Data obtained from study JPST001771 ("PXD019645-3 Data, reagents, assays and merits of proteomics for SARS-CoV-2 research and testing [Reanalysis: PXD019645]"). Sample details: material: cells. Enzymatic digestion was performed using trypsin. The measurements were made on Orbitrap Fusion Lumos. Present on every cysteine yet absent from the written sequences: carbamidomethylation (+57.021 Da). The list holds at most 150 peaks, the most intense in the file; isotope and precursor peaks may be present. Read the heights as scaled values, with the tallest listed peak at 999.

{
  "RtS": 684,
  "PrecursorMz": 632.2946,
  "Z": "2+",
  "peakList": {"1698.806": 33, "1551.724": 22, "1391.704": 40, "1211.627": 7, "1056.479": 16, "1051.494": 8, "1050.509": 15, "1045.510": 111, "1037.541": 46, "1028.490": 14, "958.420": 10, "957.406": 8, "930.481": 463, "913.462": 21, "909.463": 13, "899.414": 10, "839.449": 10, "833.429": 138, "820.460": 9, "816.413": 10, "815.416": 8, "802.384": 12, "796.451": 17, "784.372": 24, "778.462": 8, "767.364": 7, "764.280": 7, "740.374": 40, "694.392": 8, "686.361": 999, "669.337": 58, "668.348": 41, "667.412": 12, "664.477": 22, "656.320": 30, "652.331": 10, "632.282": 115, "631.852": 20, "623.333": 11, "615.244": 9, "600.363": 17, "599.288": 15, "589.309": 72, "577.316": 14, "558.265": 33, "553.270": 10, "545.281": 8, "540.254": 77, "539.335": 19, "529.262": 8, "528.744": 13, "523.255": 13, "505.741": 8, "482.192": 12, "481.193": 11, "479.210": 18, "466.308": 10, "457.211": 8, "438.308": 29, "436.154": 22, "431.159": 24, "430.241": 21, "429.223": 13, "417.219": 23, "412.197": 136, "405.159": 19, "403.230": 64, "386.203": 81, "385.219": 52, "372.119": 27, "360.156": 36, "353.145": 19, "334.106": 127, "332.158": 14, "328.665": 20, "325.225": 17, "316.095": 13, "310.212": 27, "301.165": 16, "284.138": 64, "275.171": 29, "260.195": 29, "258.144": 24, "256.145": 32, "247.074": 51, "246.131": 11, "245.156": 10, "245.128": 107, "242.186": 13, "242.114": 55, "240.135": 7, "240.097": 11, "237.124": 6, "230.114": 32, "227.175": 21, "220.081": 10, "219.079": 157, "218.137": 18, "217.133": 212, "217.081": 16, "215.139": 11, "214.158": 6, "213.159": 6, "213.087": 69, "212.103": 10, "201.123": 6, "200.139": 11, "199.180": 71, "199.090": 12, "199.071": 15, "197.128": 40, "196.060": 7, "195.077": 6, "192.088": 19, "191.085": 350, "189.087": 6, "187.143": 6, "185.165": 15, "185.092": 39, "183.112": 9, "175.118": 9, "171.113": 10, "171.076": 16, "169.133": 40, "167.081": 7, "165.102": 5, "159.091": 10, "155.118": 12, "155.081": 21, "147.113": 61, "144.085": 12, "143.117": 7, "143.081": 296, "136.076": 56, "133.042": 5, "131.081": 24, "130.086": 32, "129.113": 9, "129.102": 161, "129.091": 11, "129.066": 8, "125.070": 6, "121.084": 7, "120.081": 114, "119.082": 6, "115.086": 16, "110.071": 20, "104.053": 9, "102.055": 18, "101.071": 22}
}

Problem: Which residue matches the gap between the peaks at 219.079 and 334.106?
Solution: The observed gap, 115.027, agrees with the residue mass of aspartate (D), 115.027.

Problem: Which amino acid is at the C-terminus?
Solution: Lysine, i.e. K.

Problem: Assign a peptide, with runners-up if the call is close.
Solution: SMDPFPWQQK
Confidence: firm

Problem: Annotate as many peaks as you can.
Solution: y1 +K (147.113); y2 +Q (275.171); y3 +Q (403.230); y4 +W (589.309); y5 +P (686.361); y6 +F (833.429); y6^2+ (417.219); y7 +P (930.481); y8 +D (1045.510); y8^2+ (523.255); b2 +SM (219.079); b3 +D (334.106); b4 +P (431.159); y1-18 (129.102); y1-17 (130.086); y2-17 (258.144); y3-18 (385.219); y3-17 (386.203); y5-17 (669.337); y7-17 (913.462); y8-17 (1028.490); b3-18 (316.095); a2 (191.085); int. DP-28 (185.092); int. DP (213.087); int. PF-28 (217.133); int. PF (245.128); int. MD (247.074); int. PW-28 (256.145); int. PW (284.138); int. DPF (360.156); int. PWQ (412.197); int. DPFP (457.211); int. PWQQ (540.254); int. PFPWQ (656.320); int. PFPWQQ (784.372); imm. Q (101.071); imm. M (104.053); imm. F (120.081); imm. W (159.091); imm. F M+1 (121.084); a2 M+1 (192.088); int. PF-28 M+1 (218.137); b2 M+1 (220.081); int. PF M+1 (246.131)